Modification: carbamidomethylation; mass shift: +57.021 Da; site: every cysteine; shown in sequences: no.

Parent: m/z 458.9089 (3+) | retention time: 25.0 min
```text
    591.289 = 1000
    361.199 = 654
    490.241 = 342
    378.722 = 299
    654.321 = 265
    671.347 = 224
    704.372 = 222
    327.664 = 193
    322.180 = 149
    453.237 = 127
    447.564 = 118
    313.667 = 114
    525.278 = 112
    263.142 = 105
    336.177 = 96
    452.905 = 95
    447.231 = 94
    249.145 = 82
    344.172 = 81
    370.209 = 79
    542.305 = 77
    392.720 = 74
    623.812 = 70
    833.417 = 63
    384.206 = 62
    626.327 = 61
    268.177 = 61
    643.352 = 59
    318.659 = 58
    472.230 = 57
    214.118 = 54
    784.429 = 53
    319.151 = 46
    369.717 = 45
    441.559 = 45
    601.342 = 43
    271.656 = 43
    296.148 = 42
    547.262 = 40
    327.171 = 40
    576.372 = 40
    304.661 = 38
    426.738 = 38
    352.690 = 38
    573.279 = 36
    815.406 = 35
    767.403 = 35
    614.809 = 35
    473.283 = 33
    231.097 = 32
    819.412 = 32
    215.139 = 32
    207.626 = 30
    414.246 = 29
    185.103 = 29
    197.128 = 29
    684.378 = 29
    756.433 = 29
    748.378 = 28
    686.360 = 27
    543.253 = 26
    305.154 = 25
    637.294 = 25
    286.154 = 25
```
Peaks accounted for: 591.289 y4+, 361.199 y2+, 490.241 y3+, 654.321 b5-NH3+, 671.347 b5+, 704.372 y5+, 327.664 b5-NH3++, 453.237 p-NH3+++, 525.278 b4-NH3+, 263.142 b4-NH3++, 336.177 b5++, 452.905 p-H2O+++, 344.172 y2-NH3+, 542.305 b4+, 392.720 b6++, 623.812 y9++, 833.417 y6+, 384.206 b6-NH3++, 268.177 b2-NH3+, 643.352 a5+, 472.230 y3-H2O+, 784.429 b6+, 271.656 b4++, 296.148 y4++, 327.171 b5-H2O++, 352.690 y5++, 573.279 y4-H2O+, 815.406 y6-H2O+, 767.403 b6-NH3+, 614.809 y9-H2O++, 231.097 TE internal, 215.139 LT internal, 207.626 b3++, 414.246 b3+, 197.128 LT-H2O internal, 756.433 a6+, 686.360 y5-H2O+, 543.253 REQE internal
Likeliest peptide: KREQELTEWR
Chance of being right: 99%
Alternative assignments: -
PTMs: none; Elemental formula: C59H95N19O19; Bond coverage: 7 of 9; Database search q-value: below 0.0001; Taxon: Chaetomium thermophilum; Stretches of unproven order: R2-E3, W9-R10

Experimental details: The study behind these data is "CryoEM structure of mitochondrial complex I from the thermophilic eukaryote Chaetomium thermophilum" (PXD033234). Sample species: Thermochaetoides thermophila. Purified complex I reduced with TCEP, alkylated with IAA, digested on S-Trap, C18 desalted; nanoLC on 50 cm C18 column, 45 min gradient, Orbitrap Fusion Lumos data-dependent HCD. Sample conditions: material: purified mitochondrial complex I. Proteins were subjected to digestion with trypsin. The peptide ions were fragmented by HCD; the mass spectrometer was Orbitrap Fusion Lumos.